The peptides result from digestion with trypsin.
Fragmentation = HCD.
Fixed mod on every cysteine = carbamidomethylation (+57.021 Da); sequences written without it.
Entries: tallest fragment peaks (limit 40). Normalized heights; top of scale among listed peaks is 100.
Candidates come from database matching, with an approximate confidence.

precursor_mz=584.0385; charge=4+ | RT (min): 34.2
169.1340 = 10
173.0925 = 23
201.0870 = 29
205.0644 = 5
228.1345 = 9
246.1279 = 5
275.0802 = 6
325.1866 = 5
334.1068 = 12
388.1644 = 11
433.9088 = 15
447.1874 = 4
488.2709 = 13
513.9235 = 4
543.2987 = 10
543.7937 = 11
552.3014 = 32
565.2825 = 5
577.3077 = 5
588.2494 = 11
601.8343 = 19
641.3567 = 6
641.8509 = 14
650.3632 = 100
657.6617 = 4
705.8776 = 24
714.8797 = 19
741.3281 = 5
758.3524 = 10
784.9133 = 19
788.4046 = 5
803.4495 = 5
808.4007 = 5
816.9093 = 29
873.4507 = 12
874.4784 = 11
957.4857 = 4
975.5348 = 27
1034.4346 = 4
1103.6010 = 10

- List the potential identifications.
  1) AELNCLGM[Oxidation]EPVQTANSRNGKK (confidence 99%)

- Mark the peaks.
  650.3632 -> y12++, 552.3014 -> y10++, 816.9093 -> y15++, 201.0870 -> b2, 975.5348 -> y9, 705.8776 -> y13-H2O++, 173.0925 -> a2, 714.8797 -> y13++, 601.8343 -> y11++, 784.9133 -> y15-CH4SO++, 433.9088 -> y12+++, 641.8509 -> y12-NH3++, 488.2709 -> y9++, 873.4507 -> y16++, 334.1068 -> int(GM[Oxidation]E), 543.7937 -> y10-NH3++, 874.4784 -> y8, 388.1644 -> int(LNC), 588.2494 -> b5, 1103.6010 -> y10, 543.2987 -> y10-H2O++, 758.3524 -> b7, 228.1345 -> int(LN), 275.0802 -> int(NC), 641.3567 -> y12-H2O++, 808.4007 -> y15-NH3++, 741.3281 -> b7-NH3, 803.4495 -> y7, 788.4046 -> y14++, 205.0644 -> int(GM[Oxidation]), 325.1866 -> int(PVQ), 1034.4346 -> b9

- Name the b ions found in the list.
  b2, b5, b7 and b9.

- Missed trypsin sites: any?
  2 found, after R17 and K20.